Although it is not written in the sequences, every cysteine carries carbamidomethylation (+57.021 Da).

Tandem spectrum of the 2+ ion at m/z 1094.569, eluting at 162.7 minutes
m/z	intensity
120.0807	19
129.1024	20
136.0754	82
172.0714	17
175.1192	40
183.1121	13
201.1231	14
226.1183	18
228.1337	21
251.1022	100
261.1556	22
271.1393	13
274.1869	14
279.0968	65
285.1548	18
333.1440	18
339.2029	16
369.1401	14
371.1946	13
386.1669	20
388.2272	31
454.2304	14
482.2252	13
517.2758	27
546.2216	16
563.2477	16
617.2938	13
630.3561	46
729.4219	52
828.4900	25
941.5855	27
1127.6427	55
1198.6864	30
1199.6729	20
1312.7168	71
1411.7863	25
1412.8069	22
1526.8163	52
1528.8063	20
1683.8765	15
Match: DYLNGVDVNAGELVVLENVR (99%)
Modified residues: none; Molecular formula: C95H154N26O33; Calculated mass: 2187.1172 Da; Backbone bonds with an ion: 15 of 19; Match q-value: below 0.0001; Protein: Phosphoglycerate kinase (pgk, B4EUH8); Position in protein: 94-113; Taxon: Proteus mirabilis; Neutral mass: 2187.123 Da
Annotated peaks: 136.0754: imm Y, 172.0714: int. NG, 175.1192: y1, 228.1337: int. LN, 251.1022: a2, 271.1393: int. NGV, 274.1869: y2, 279.0968: b2, 285.1548: int. LNG, 371.1946: int. GVDV, 386.1669: int. NGVD, 388.2272: y3, 517.2758: y4, 546.2216: b5-NH3, 563.2477: b5, 630.3561: y5, 729.4219: y6, 828.4900: y7, 941.5855: y8, 1127.6427: y10, 1198.6864: y11, 1312.7168: y12, 1411.7863: y13, 1526.8163: y14

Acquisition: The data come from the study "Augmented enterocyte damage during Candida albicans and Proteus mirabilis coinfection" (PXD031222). Species listed for the study: Candida albicans and Proteus mirabilis HI4320. The sample: strain: HI4320; medium: KBM cell culture medium; treatment: none (unconditioned medium); time: 5 h. Protease used: trypsin. Instrument of acquisition: Q Exactive HF.